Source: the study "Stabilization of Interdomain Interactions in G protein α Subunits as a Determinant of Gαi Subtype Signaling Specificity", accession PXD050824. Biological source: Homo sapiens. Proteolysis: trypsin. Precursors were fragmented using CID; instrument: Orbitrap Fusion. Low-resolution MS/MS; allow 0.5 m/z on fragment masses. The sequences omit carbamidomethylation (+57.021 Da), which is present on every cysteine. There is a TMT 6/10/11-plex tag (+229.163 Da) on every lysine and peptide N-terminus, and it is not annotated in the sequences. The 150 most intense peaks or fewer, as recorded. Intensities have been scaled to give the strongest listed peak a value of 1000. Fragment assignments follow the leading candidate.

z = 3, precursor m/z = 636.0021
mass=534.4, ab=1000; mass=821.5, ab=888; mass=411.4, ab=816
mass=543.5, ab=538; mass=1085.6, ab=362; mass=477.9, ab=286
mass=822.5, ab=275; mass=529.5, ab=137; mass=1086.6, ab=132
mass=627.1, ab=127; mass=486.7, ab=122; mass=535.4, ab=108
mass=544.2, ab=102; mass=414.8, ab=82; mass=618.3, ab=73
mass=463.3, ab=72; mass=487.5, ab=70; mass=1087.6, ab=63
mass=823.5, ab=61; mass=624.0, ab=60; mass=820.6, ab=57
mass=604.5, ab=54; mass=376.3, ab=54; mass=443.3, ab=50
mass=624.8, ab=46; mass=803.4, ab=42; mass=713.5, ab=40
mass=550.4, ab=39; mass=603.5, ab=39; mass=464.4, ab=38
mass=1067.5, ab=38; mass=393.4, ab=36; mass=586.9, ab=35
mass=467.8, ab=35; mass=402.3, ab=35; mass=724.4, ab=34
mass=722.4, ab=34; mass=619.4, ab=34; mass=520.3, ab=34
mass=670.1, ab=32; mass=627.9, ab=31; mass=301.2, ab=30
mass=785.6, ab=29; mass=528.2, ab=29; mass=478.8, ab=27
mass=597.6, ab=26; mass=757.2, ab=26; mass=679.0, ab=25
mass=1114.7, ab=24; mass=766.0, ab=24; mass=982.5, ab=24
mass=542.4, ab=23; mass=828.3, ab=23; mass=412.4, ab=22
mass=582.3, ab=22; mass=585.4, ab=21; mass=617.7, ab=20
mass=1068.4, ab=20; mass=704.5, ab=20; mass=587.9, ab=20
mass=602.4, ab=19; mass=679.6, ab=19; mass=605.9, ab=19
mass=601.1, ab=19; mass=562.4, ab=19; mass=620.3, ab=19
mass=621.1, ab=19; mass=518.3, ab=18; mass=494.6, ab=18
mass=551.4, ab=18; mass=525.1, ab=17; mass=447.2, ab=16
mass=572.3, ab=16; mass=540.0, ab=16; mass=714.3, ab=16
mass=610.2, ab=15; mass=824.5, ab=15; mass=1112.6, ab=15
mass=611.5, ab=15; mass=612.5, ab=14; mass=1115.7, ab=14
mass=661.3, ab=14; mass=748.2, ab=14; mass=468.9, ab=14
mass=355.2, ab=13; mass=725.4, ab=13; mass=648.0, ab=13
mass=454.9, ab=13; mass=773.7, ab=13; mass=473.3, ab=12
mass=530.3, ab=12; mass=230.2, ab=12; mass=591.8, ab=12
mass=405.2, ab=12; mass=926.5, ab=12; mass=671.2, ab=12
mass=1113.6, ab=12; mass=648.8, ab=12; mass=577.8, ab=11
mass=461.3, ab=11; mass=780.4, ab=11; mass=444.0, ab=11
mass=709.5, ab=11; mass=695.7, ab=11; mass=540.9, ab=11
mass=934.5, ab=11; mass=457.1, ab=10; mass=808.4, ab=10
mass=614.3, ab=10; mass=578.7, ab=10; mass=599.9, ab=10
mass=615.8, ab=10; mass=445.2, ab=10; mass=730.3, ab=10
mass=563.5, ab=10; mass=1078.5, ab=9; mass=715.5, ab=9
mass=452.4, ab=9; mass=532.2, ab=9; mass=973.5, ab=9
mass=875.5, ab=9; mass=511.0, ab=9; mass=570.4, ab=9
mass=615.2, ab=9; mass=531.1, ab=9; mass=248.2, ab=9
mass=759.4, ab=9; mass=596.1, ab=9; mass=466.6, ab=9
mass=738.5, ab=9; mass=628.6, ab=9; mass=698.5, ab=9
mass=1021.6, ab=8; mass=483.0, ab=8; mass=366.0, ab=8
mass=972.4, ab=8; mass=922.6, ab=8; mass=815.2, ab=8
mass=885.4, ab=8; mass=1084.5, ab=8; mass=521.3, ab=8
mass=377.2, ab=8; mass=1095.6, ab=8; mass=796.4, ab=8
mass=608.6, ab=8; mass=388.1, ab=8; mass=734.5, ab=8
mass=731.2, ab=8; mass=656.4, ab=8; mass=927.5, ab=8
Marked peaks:
376.3: y1
463.3: y2
550.4: y3
724.4: y5
821.5: y6
411.4: y6^2+
467.8: y7^2+
828.3: b6
414.8: b6^2+
443.3: b7^2+
486.7: b8^2+
1085.6: b9
543.5: b9^2+
679.0: b12^2+
722.4: b13^2+
766.0: b14^2+
803.4: y6-18
477.9: b8-18^2+
534.4: b9-18^2+
377.2: y1 iso1
551.4: y3 iso1
725.4: y5 iso1
822.5: y6 iso1
1086.6: b9 iso1
Proposed sequence: SHSATN(deam)GSIPSSSSK (confidence 90%)
Calculated mass: 1904.9845 Da | Bonds covered: 8 of 14 | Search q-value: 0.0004 | Taxon: Homo sapiens | Residues whose order the peaks leave open: S1-N6